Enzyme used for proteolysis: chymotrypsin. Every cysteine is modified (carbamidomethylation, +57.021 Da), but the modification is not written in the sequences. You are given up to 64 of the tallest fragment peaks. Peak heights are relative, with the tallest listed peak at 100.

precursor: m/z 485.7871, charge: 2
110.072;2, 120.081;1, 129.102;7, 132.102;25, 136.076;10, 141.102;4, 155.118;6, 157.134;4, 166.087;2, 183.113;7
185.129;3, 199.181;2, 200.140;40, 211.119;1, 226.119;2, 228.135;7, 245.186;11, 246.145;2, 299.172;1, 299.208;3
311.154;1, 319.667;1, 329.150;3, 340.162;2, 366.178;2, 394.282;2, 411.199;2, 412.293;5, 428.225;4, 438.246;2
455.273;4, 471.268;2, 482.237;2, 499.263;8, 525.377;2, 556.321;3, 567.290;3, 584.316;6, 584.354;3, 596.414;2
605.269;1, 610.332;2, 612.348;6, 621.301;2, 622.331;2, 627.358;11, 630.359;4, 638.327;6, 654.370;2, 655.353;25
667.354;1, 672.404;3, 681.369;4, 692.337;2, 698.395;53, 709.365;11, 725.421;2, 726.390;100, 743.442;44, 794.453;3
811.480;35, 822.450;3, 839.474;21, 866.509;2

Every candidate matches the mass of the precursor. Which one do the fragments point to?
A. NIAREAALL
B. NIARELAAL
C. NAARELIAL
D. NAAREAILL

Choose A, NIAREAALL. Matched b and y ion counts: 11 for A, 8 for B, 3 for C and 4 for D.

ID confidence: near certain
Ion assignments: y1+ (132.102), internal IA-CO (157.134), internal IA (185.129), a2+ (200.140), b2+ (228.135), y2+ (245.186), b3+ (299.172), b6-NH3++ (319.667), internal AREA (428.225), b4-NH3+ (438.246), b4+ (455.273), a5+ (556.321), b5-NH3+ (567.290), b5+ (584.316), a6+ (627.358), b6-NH3+ (638.327), b6+ (655.353), y6+ (672.404), a7+ (698.395), b7-NH3+ (709.365), b7+ (726.390), y7+ (743.442), a8+ (811.480), b8-NH3+ (822.450), b8+ (839.474)